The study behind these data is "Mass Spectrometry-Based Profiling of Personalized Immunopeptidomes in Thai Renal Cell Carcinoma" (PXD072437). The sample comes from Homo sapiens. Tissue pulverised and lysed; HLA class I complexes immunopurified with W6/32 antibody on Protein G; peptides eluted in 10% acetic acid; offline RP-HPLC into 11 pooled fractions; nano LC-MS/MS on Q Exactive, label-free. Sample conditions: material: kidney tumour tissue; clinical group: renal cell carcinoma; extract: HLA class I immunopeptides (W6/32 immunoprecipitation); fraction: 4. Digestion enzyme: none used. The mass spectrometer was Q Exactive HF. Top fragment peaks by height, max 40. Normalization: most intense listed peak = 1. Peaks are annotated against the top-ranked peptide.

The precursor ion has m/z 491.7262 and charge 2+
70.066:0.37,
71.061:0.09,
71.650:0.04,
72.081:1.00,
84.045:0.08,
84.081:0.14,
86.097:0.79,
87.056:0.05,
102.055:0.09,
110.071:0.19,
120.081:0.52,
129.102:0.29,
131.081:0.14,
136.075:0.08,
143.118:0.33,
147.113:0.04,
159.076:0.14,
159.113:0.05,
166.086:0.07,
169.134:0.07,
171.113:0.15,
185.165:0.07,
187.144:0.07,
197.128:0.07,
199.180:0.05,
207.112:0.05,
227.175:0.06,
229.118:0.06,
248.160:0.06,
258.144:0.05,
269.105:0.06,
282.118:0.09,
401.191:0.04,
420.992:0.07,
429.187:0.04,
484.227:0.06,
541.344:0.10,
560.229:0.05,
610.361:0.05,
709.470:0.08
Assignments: y1 +F at 166.086, b2 +VA at 171.113, a2 at 143.118, internal GSH at 282.118, internal FGSH at 429.187, V immonium at 72.081, H immonium at 110.071, F immonium at 120.081
Match: VAFGSHMSF
Confidence: probable, 85%
Chemical formula: C45H63N11O12S; Calculated monoisotopic mass: 981.4378 Da; Bond coverage: 2 of 8; Source protein: TIR domain-containing adapter molecule 1 (TICAM1, Q8IUC6); Location: 589-597; Neutral mass: 981.438 Da; Residues whose order the peaks leave open: V1-A2, F3-S8